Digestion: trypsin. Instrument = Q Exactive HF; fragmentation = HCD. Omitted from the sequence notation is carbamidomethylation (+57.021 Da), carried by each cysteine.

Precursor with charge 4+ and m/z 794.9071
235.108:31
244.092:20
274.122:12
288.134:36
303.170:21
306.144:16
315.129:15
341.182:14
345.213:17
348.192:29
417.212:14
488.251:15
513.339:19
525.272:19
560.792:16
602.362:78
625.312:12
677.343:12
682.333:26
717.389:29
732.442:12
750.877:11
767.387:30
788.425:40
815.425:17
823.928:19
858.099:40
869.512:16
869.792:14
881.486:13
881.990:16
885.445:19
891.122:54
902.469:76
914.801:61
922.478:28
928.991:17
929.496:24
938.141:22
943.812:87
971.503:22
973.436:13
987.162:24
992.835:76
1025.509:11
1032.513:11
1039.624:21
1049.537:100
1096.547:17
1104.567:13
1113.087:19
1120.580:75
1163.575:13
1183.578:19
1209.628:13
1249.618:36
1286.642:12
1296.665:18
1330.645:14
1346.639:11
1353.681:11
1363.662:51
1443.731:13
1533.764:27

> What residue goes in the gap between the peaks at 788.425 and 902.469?
A difference of 114.044 is observed; it matches asparagine (N), residue mass 114.043.

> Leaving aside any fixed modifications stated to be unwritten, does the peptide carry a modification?
Yes. Present: oxidation on M8.

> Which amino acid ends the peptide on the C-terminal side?
Lysine, symbol K.

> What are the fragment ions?
235.108 -> internal FS; 244.092 -> internal NE; 288.134 -> internal FSA-H2O; 306.144 -> internal FSA; 315.129 -> internal NEA; 345.213 -> y3+; 348.192 -> b3+; 417.212 -> y11+++; 488.251 -> b5-H2O+; 525.272 -> y9++; 560.792 -> y10++; 602.362 -> y5+; 625.312 -> y11++; 682.333 -> y12++; 717.389 -> y6+; 767.387 -> y14++; 788.425 -> y7+; 823.928 -> y15++; 858.099 -> y23+++; 885.445 -> y8-NH3+; 891.122 -> y24+++; 902.469 -> y8+; 914.801 -> y25+++; 928.991 -> y17++; 929.496 -> y17++ isotope; 943.812 -> y26+++; 992.835 -> y27+++; 1032.513 -> y9-NH3+; 1049.537 -> y9+; 1104.567 -> y20-NH3++; 1113.087 -> y20++; 1120.580 -> y10+; 1249.618 -> y11+; 1286.642 -> y23++; 1346.639 -> y12-NH3+; 1353.681 -> b13-CH4SO+; 1363.662 -> y12+; 1533.764 -> y14+

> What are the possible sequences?
SLFSAVEM(ox)APRDPILGLNEAFNADTRPTK
Probability correct: 99%

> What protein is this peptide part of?
Aminotransferase (tyrB1, Q0KCH9), residues 2 to 30.